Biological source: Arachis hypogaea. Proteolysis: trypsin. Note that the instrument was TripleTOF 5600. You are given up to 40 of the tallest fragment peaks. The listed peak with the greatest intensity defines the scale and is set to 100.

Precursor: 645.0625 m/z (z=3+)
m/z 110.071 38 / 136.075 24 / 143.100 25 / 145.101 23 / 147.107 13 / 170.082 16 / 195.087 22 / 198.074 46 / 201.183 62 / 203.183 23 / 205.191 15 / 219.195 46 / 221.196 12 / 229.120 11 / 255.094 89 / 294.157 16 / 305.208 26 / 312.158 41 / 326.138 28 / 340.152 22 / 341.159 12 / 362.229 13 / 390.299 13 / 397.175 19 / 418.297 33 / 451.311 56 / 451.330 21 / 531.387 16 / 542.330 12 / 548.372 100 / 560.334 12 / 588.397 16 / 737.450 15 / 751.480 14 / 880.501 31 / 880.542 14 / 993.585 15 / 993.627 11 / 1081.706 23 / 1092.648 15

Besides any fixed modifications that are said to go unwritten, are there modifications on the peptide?
Yes: an iTRAQ 8-plex tag on the N-terminus and an iTRAQ 8-plex tag on K12.

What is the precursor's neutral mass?
It comes to 1932.166 Da, via (m/z − 1.00728) × 3.

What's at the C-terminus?
K = lysine.

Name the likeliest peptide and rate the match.
1) (+304.21)-ILGYELVHGVPK(+304.21) (confidence 99%)

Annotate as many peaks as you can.
y1 451.31, y2 548.37, b1 418.30, b2 531.39, b3 588.40, b4 751.48, b5 880.50, b6 993.59, b7 1092.65, a1 390.30, immonium H 110.07, immonium Y 136.08, tag ion 305.21

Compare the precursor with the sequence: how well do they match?
By calculation the m/z is 645.0625, which means an error of -0.1 ppm.

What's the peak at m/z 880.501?
Ion b5 is the peak at m/z 880.501: the first 5 residues (ILGYE), charge 1+.